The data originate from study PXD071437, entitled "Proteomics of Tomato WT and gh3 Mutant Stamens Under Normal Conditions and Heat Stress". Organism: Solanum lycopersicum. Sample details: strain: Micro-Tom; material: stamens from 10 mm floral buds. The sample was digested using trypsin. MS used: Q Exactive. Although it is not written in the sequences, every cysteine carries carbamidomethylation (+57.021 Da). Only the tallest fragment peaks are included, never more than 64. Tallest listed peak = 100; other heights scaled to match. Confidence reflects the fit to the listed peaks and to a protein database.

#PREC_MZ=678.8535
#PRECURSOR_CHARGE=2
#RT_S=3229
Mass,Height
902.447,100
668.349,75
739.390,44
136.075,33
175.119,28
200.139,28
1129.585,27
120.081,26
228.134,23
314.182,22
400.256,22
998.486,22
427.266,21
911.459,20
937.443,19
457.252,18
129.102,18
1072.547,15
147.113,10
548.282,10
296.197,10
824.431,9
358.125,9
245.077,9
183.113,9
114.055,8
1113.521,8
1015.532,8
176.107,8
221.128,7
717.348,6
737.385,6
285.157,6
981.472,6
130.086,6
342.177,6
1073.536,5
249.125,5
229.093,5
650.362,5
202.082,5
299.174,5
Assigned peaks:
Y immonium: 136.075
y1: 175.119
a3: 200.139
b3: 228.134
b4: 285.157
a5: 314.182
b5: 342.177
y4: 457.252
y6: 668.349
y7: 739.390
y8: 902.447
y9: 1015.532
y10: 1072.547
y11: 1129.585
Ranked matches:
#1 GGIGGIYAPNPANR, confident, 99%
Modifications: none
Chemical formula: C59H93N19O18
Theoretical neutral mass: 1355.6946 Da
Matched intensity: 59%
Source protein: Rieske domain-containing protein (LOC101252762, A0A3Q7JDW3)
Protein's organism: Solanum lycopersicum